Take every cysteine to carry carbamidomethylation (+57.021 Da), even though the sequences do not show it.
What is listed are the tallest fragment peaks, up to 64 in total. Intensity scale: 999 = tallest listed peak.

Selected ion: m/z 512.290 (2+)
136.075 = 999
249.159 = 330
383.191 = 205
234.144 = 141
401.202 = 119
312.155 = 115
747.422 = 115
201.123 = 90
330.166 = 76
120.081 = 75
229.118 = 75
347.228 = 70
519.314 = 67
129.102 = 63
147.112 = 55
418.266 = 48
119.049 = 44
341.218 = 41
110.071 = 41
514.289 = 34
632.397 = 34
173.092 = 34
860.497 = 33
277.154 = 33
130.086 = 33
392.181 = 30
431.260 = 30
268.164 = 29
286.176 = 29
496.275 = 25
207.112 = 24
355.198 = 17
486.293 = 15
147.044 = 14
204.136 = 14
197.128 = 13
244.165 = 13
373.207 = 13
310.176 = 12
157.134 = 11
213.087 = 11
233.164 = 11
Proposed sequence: YLDITAISK
How sure: secure
Other possibilities: n/a
Modified residues: none
Chemical formula: C47H78N10O15
Calculated monoisotopic mass: 1022.5648 Da
Bonds covered: 7 of 8
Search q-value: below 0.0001
Residues whose order the peaks leave open: Y1-L2
What each peak is:
136.075 = 999 = immonium Y
249.159 = 330 = a2
383.191 = 205 = none
234.144 = 141 = y2
401.202 = 119 = internal DITA
312.155 = 115 = internal DIT-H2O
747.422 = 115 = y7
201.123 = 90 = y4-NH3^2+
330.166 = 76 = internal DIT
120.081 = 75 = none
229.118 = 75 = internal LD
347.228 = 70 = y3
519.314 = 67 = y5
129.102 = 63 = y1-H2O
147.112 = 55 = y1
418.266 = 48 = y4
119.049 = 44 = none
341.218 = 41 = none
110.071 = 41 = none
514.289 = 34 = none
632.397 = 34 = y6
173.092 = 34 = internal TA
860.497 = 33 = none
277.154 = 33 = b2
130.086 = 33 = y1-NH3
392.181 = 30 = b3
431.260 = 30 = none
268.164 = 29 = internal ITA-H2O
286.176 = 29 = internal ITA
496.275 = 25 = none
207.112 = 24 = none
355.198 = 17 = none
486.293 = 15 = none
147.044 = 14 = none
204.136 = 14 = none
197.128 = 13 = none
244.165 = 13 = none
373.207 = 13 = internal TAIS
310.176 = 12 = none
157.134 = 11 = none
213.087 = 11 = none
233.164 = 11 = none

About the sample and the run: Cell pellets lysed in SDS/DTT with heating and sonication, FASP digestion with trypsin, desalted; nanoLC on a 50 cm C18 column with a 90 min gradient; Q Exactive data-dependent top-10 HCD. The sample: material: cell pellet. Peptides were produced with trypsin as the protease. The data come from Q Exactive.